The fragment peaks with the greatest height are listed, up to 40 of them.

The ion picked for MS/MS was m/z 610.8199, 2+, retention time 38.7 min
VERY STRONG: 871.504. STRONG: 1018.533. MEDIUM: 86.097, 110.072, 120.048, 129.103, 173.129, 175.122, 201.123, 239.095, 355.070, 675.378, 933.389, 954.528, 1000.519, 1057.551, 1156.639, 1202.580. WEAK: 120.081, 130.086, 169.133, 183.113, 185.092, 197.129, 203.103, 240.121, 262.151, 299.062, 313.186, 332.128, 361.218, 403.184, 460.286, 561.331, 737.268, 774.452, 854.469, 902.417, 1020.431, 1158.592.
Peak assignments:
  175.122 y1 +R
  262.151 y2 +S
  361.218 y3 +V
  460.286 y4 +V
  561.331 y5 +T
  675.378 y6 +N
  774.452 y7 +V
  871.504 y8 +P
  1018.533 y9 +M[Oxidation]
  203.103 b2 +TT
  854.469 y8-NH3
  1000.519 y9-H2O
  185.092 b2-H2O
  332.128 b3-H2O
  169.133 internal PV-CO
  173.129 internal TV-CO
  183.113 internal TV-H2O
  197.129 internal PV
  201.123 internal TV
Peptide: TTM[Oxidation]PVNTVVSR
How sure: 99%
Elemental formula: C50H89N15O18S; Calculated monoisotopic mass: 1219.6231 Da; Error: +1.8 ppm; Backbone bonds with an ion: 9 of 10; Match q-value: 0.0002; Neutral mass: 1219.625 Da

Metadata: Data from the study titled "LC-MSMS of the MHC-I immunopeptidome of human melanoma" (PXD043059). The origin of the sample is Homo sapiens. Recorded for this sample: extract: MHC class I immunoprecipitated peptides. Note that the peptides were measured with no protease digestion. Acquisition instrument: orbitrap.